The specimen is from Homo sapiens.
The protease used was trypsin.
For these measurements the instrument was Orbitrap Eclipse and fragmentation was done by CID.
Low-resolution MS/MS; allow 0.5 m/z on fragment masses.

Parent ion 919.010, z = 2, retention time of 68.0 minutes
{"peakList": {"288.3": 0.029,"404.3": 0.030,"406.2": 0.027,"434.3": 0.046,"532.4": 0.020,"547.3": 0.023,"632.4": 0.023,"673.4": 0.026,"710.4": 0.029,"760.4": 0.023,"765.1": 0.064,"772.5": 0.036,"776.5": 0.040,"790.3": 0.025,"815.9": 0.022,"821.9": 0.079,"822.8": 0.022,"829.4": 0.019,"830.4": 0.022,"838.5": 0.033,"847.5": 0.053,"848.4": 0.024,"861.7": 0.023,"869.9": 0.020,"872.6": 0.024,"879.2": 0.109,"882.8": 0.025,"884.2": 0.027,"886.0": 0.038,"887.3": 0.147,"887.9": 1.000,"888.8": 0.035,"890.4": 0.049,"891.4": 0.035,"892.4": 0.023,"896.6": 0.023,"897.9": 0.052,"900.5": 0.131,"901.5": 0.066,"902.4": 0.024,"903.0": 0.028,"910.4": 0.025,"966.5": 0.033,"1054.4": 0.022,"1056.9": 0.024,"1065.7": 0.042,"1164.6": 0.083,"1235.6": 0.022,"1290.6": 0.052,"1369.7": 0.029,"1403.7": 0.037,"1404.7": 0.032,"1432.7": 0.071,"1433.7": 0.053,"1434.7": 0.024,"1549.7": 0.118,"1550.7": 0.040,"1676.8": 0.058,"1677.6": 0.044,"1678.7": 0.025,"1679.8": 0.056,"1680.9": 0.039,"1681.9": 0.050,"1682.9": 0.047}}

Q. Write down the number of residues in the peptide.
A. Residue count: 13.

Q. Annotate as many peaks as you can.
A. y6 (673.4), y7 +V (772.5), y11 (1290.6), y12 +L (1403.7), b1 +[+304.2071]-E (434.3), b2 +L (547.3), b3 +Y (710.4), b4 +Q (838.5), b5 +Q (966.5), b6 +V (1065.7), b7 +V (1164.6), b8 +A (1235.6), b11 +QAD (1549.7), a1 (406.2), y12 13C (1404.7), b11 13C (1550.7)

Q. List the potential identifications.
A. [+304.2071]-ELYQQVVAQADLR [very strong]

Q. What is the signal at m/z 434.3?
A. Peak m/z 434.3 -> b1: the first residue (E), charge 1+.